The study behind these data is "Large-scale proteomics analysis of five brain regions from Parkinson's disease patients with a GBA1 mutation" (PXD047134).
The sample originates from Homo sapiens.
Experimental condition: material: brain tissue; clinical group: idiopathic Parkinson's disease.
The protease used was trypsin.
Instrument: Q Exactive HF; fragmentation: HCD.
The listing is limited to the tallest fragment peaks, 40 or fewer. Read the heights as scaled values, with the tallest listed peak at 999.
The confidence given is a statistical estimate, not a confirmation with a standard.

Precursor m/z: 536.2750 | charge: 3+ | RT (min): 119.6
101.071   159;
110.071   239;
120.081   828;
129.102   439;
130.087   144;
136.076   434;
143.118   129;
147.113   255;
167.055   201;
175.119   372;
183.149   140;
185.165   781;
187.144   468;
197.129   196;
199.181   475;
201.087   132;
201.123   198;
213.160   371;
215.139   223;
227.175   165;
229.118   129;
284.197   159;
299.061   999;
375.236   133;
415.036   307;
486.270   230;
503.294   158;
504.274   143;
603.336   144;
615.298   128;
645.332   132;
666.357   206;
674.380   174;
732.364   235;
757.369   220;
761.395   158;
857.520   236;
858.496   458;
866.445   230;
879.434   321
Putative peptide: IDGDTIIFSNVQER, 90%
Mods: none
Chemical formula: C69H111N19O25
Calculated monoisotopic mass: 1605.7999 Da
Intensity explained: 22%
Cleavages seen: 6 of 13
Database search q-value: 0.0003
Measured neutral mass: 1605.803 Da
Fragment matches:
ion	m/z
y1	175.12
y5	645.33
y6	732.36
y7	879.43
b2	229.12
b6	615.30
a2	201.12
Imm-Q	101.07
Imm-F	120.08